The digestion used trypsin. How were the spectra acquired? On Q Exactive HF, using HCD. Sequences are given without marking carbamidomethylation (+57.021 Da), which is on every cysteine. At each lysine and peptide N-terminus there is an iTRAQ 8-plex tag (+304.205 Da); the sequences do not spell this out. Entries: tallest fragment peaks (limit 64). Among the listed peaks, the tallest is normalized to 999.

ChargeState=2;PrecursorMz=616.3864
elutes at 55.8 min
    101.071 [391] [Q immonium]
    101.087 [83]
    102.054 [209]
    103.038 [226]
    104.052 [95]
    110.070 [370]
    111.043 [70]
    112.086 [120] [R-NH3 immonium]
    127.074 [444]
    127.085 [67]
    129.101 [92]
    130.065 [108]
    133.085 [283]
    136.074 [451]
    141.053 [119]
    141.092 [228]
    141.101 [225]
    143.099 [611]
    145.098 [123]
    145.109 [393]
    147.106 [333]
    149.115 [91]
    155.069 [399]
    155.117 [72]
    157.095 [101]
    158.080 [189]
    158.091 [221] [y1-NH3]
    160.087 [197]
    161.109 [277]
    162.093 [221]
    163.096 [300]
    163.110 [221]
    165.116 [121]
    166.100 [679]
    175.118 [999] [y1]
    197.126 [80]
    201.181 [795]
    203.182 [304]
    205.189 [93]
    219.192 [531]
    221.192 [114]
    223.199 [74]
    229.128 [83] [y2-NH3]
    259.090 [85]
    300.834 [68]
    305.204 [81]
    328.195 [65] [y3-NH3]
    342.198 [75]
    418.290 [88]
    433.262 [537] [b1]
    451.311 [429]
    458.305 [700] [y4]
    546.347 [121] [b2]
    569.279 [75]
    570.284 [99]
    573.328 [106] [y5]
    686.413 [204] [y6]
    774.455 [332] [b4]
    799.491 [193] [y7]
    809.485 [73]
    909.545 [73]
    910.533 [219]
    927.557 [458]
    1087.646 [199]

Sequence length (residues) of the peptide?
Residue count: 8.

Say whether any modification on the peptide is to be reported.
No modification to report.

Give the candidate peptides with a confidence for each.
QLLDIVAR
Estimated confidence: 99%
Could also be: none

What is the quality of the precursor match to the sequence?
With a calculated m/z of 616.3874, the error comes to -1.6 ppm.

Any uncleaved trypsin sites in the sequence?
None present.